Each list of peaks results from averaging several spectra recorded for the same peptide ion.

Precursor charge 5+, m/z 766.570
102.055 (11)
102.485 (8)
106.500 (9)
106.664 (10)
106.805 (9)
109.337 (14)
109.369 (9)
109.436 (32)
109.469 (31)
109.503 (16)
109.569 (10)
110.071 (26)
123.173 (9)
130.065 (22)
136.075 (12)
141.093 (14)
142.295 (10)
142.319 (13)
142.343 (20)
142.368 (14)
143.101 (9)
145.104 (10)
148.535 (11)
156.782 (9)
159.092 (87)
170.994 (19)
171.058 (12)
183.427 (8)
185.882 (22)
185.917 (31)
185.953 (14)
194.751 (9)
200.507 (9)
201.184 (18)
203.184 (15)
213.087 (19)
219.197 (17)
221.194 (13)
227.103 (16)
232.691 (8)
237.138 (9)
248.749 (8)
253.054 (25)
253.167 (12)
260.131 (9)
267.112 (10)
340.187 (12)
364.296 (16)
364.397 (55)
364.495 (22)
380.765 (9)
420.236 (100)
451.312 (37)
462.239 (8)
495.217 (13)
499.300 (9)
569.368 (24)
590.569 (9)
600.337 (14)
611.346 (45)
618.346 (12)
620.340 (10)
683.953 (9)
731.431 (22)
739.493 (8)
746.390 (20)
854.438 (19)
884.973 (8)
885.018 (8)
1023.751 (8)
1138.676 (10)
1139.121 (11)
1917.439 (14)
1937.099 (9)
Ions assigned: 102.055 = imm. E; 110.071 = imm. H; 159.092 = imm. W; 420.236 = b1; 451.312 = y1; 495.217 = internal HELD; 611.346 = y2; 746.390 = b4; 854.438 = y4
Top candidate: [iTRAQ8plex]-DPTQQTAIDNFMVHELDGTQNEWGWC[Carbamidomethyl]K[iTRAQ8plex] (low, 60%)

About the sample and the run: The sample under study is from Arabidopsis thaliana. Frag. method: HCD.